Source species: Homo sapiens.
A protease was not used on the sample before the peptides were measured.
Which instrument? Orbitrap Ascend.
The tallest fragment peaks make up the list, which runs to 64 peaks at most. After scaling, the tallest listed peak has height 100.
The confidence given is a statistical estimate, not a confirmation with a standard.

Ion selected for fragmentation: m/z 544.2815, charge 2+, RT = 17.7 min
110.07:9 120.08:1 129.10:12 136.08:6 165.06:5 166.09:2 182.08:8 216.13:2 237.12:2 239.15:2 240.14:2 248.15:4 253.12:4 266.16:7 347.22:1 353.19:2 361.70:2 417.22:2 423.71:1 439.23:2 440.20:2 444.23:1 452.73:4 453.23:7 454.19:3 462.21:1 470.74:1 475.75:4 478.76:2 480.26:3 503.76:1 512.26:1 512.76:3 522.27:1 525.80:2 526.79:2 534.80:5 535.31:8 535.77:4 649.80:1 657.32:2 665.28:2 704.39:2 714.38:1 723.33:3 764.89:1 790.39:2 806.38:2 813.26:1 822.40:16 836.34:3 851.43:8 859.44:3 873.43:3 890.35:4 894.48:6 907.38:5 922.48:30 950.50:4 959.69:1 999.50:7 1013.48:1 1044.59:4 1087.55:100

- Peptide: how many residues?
  It has 9 residues.

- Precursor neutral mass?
  1086.548 Da, the result of (m/z minus 1.00728) times 2.

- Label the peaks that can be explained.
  [(166.09, "y1"), (237.12, "y2"), (723.33, "y6"), (822.40, "y7"), (950.50, "y8"), (475.75, "y8 2+"), (266.16, "b2"), (480.26, "b4"), (361.70, "b6 2+"), (851.43, "b7"), (922.48, "b8"), (248.15, "b2-H2O"), (347.22, "b3-H2O"), (704.39, "b6-H2O"), (353.19, "b6-NH3 2+"), (417.22, "b7-H2O 2+"), (452.73, "b8-H2O 2+"), (453.23, "b8-NH3 2+"), (894.48, "a8"), (535.77, "precursor-NH3 2+"), (110.07, "H immonium"), (120.08, "F immonium")]

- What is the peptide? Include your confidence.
  HKVDKNEAF [99%]

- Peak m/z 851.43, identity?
  Peak m/z 851.43 -> b7: the first 7 residues (HKVDKNE), charge 1+.

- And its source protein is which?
  N-acetyltransferase ESCO2 (ESCO2, Q56NI9), residues 299 to 307.